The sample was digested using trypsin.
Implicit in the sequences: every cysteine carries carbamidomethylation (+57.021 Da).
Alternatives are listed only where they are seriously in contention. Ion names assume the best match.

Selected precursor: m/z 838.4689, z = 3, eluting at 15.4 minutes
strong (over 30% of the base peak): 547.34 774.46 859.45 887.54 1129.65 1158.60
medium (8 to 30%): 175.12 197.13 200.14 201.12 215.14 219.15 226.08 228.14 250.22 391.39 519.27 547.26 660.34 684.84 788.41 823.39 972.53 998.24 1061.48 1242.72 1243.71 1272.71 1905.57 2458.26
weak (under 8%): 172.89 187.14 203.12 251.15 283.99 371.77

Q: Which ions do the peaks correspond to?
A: 175.12 [y1 +R]; 547.34 [y4 +PFK]; 774.46 [y6 +NI]; 887.54 [y7 +L]; 1129.65 [y9 +NQ]; 1242.72 [y10 +L]; 547.26 [b4]; 660.34 [b5 +L]; 788.41 [b6 +Q]; 859.45 [b7 +A]; 972.53 [b8 +I]; 1158.60 [b10 +EG]; 219.15 [a2]; 519.27 [a4]; 200.14 [int. LN-28]; 228.14 [int. LN]; 251.15 [int. HL]

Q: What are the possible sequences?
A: VFYHLQAIEGLLNQLNIPFKR
Chance of being right: 90%

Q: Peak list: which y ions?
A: y1, y4, y6, y7, y9 and y10.